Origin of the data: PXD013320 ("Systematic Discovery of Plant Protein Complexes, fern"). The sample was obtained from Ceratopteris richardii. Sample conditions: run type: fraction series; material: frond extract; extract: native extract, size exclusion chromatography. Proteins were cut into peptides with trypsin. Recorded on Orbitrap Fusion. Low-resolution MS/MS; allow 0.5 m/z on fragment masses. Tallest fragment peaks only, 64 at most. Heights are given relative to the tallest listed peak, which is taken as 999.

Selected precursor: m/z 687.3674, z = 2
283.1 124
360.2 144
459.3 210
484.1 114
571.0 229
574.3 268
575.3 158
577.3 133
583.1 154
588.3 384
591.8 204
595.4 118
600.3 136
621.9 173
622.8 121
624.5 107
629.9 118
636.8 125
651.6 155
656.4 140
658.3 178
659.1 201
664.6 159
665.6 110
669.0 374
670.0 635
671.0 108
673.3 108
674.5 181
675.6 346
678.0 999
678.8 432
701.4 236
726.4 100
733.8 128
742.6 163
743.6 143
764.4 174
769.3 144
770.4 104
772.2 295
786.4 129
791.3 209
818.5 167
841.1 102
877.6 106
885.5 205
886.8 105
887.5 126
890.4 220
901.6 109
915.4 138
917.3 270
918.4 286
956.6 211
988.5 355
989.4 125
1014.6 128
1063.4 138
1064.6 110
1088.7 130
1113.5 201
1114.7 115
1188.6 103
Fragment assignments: 360.2 [y3 +VNK], 459.3 [y4 +V], 588.3 [y5 +E], 701.4 [y6 +I], 901.6 [y8 +EA], 988.5 [y9 +S], 1188.6 [y11 +SL], 673.3 [b7], 786.4 [b8 +I], 915.4 [b9 +E], 1014.6 [b10 +V], 1113.5 [b11 +V], 769.3 [b8-NH3], 574.3 [a6], 678.0 [precursor-H2O++], 989.4 [y9 iso1], 1114.7 [b11 iso1]
Proposed sequence: ANSLSEAIEVVNK, confident, 99%
Precursor error: +0.3 ppm
Matched intensity: 31%
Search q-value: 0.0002
Source protein: methylmalonate-semialdehyde dehydrogenase (CoA acylating) (KP509_19G023700, A0A8T2SKJ3)
Location: 449-461
Observed mass: 1372.720 Da